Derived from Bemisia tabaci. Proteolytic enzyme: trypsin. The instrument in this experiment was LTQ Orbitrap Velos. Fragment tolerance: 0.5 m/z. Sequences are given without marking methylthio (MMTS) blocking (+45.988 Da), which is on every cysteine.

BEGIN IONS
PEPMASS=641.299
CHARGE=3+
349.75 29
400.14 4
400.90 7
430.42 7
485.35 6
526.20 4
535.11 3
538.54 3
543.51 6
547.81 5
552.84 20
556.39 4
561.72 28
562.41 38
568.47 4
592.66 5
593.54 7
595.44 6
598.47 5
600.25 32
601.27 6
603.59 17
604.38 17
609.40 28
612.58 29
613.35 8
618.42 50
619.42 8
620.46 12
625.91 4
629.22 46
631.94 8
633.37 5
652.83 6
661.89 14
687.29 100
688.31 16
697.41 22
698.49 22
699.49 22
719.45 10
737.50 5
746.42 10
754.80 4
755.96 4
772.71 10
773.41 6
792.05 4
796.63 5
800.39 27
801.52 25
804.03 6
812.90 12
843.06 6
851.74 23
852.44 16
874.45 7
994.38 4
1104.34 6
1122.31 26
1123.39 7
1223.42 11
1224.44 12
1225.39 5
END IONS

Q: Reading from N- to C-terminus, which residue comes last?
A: Arginine, written R.

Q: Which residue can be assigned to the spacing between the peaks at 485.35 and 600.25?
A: They sit 114.90 apart, and that matches aspartate (D) (residue mass 115.03).

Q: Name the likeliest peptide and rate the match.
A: AFTHTASYDGAISDYFR
Reliability: 90%

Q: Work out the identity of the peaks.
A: 485.35 (y3), 600.25 (y4), 687.29 (y5), 800.39 (y6), 603.59 (y10²⁺), 852.44 (y15²⁺), 629.22 (b6), 994.38 (b9), 526.20 (b10²⁺), 561.72 (b11²⁺), 618.42 (b12²⁺), 661.89 (b13²⁺), 719.45 (b14²⁺), 874.45 (b16²⁺), 552.84 (b11-H2O²⁺), 609.40 (b12-H2O²⁺), 652.83 (b13-H2O²⁺), 688.31 (y5+i)

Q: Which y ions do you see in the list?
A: y3, y4, y5, y6, y10 and y15.